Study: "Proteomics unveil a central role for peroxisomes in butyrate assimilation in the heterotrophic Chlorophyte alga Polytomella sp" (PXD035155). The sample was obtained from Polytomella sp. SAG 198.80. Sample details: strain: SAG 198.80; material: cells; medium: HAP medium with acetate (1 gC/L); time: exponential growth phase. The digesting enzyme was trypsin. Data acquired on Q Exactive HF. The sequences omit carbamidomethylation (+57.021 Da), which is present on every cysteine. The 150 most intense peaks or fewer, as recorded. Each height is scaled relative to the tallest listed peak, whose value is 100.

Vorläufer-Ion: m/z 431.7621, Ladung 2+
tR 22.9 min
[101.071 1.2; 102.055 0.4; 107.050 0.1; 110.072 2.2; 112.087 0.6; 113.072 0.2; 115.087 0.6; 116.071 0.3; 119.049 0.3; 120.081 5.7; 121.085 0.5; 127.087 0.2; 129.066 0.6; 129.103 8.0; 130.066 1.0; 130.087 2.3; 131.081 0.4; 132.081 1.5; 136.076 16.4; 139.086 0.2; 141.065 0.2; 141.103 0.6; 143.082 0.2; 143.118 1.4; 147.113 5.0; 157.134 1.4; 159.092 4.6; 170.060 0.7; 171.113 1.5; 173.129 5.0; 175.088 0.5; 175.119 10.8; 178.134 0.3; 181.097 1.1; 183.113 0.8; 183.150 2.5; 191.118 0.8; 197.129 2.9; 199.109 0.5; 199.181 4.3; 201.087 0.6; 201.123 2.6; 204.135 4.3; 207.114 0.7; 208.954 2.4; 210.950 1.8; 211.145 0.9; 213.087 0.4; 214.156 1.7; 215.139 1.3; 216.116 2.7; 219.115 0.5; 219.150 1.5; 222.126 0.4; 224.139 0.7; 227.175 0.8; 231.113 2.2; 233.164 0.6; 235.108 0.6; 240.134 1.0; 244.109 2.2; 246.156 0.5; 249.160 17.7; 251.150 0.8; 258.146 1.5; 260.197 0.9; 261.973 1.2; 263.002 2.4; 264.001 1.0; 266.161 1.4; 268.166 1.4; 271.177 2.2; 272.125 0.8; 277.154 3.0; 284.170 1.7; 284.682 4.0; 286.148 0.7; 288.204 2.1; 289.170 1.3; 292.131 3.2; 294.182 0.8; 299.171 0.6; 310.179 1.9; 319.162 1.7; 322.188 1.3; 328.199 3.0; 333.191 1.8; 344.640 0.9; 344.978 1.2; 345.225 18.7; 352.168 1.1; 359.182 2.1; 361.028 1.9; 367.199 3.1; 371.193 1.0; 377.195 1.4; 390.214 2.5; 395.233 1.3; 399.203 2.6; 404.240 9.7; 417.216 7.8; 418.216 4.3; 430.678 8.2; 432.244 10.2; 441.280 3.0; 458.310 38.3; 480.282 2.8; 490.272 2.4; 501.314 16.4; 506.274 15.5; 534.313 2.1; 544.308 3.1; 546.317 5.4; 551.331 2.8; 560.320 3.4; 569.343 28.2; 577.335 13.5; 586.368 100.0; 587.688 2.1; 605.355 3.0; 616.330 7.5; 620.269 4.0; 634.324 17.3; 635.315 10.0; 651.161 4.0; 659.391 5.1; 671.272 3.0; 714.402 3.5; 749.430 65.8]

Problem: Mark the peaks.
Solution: 175.119: y1 | 288.204: y2 | 345.225: y3 | 458.310: y4 | 586.368: y5 | 749.430: y6 | 277.154: b2 | 271.177: y2-17 | 328.199: y3-17 | 441.280: y4-17 | 569.343: y5-17 | 249.160: a2 | 143.118: int IG-28 | 171.113: int IG | 292.131: int YQ | 299.171: int QIG | 101.071: Imm-Q | 112.087: Imm-R-17 | 136.076: Imm-Y

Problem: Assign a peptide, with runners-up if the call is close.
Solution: {"LYQIGLR": "very high"}

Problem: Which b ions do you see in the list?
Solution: b2.